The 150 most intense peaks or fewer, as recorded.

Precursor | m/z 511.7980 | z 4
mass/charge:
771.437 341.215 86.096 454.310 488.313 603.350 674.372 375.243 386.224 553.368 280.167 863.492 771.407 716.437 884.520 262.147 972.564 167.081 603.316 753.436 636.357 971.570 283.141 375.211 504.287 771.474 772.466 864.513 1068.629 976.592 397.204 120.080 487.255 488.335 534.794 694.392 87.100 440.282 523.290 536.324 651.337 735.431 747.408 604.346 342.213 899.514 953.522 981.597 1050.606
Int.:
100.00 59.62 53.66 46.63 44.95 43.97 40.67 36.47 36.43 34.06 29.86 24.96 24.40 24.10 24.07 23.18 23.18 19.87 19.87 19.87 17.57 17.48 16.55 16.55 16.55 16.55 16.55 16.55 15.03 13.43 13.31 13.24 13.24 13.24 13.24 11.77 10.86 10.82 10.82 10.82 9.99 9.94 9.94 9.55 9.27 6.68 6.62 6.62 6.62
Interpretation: LVQLVYFLPSLPADLLSR
Match probability: 0.99
Formula: C98H158N22O25
Theoretical neutral mass: 2043.1768 Da
Error: -6.8 ppm
Cleavages seen: 13 of 17
Source protein: Testis-expressed protein 10 (TEX10, Q9NXF1)
Location: 618-635
Protein's organism: Homo sapiens
Ion assignments:
- 262.147: y_2
- 488.313: y_4
- 603.350: y_5
- 674.372: y_6
- 771.437: y_7
- 386.224: y_7++
- 884.520: y_8
- 971.570: y_9
- 341.215: b_3
- 454.310: b_4
- 553.368: b_5
- 716.437: b_6
- 863.492: b_7
- 976.592: b_8
- 753.436: y_7-H2O
- 953.522: y_9-H2O
- 1050.606: y_10-H2O
- 523.290: int. LVYF
- 86.096: L/I immonium
- 120.080: F immonium
- 87.100: L/I immonium 13C

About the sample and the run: Taxon: Homo sapiens. The sample: material: induced pluripotent stem cells; strain: 32R1-P32. Cleaved with trypsin. The instrument used was TripleTOF 5600.